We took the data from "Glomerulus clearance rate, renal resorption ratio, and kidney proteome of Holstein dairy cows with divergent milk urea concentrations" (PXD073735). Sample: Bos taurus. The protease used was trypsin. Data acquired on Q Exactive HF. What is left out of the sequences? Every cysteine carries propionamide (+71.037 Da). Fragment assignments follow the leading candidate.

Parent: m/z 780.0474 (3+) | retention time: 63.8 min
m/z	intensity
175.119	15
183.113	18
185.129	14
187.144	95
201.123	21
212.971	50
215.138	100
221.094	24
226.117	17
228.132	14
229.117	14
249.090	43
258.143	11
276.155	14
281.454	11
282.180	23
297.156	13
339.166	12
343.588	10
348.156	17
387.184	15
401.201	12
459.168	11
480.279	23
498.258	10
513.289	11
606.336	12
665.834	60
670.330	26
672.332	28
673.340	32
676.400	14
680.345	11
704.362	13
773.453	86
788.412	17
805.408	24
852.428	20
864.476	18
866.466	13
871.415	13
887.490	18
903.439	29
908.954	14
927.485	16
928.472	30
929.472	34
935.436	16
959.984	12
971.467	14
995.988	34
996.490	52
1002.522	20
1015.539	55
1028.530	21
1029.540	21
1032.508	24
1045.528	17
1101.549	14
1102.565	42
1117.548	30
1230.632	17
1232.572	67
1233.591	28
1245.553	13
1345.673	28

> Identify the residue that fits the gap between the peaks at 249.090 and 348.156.
Spacing 99.066 -> valine (V), residue mass 99.068.

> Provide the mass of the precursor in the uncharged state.
Neutral mass: 2337.120 Da; formula: (m/z − 1.00728) × 3.

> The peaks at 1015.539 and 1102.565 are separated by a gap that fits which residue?
Delta = 87.026; match: serine (S) (residue mass 87.032).

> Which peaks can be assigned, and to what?
276.155 → y2 +EK
704.362 → y5 +WIE
805.408 → y6 +T
1015.539 → y8 +PL
1102.565 → y9 +S
852.428 → y14++
908.954 → y15++ +L
995.988 → y16++ +C
1045.528 → y17++ +V
249.090 → b2 +M[Oxidation]T
348.156 → b3 +V
258.143 → y2-H2O
387.184 → y3-H2O
221.094 → a2
996.490 → y16++ isotope

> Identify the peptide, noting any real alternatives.
M[Oxidation]TVCLETENKSPLTWIEEK (prob. 0.99)

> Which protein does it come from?
Biliverdin reductase A (BLVRA, A0AAA9T1Q1), residues 225 to 243.

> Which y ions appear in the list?
y2, y5, y6, y8, y9, y14, y15, y16 and y17.

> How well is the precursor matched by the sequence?
m/z (calc) = 780.0484; error = -1.2 ppm.